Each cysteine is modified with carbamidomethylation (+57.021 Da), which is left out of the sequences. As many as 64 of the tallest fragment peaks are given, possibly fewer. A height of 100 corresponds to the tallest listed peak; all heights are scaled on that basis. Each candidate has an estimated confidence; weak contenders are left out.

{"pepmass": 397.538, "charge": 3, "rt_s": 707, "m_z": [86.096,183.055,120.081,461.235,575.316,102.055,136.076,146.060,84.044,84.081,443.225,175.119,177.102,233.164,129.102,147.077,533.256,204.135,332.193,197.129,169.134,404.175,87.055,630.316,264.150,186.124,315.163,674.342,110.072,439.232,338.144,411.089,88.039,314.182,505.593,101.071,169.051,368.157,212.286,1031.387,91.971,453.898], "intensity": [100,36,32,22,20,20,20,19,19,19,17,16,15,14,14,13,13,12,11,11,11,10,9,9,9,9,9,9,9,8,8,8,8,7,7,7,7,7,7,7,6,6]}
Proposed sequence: SSGATLNVEQGK (prob. 90%)
Modified residues: none
Intensity explained: 50%
Backbone bonds with an ion: 5 of 11
Neutral mass: 1189.592 Da
Assignments: {"204.135": "y2", "332.193": "y3", "461.235": "y4", "674.342": "y6", "404.175": "b5", "129.102": "y1-H2O", "186.124": "y2-H2O", "314.182": "y3-H2O", "315.163": "y3-NH3", "443.225": "y4-H2O", "147.077": "a2", "84.044": "immonium E-H2O", "84.081": "immonium K-NH3", "86.096": "immonium L/I", "87.055": "immonium N", "101.071": "immonium Q", "102.055": "immonium E"}

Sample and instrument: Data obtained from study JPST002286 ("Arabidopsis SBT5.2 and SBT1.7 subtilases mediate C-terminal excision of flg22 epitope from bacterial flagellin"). Digestion enzyme: trypsin. The instrument was Q Exactive, and the fragmentation method was HCD.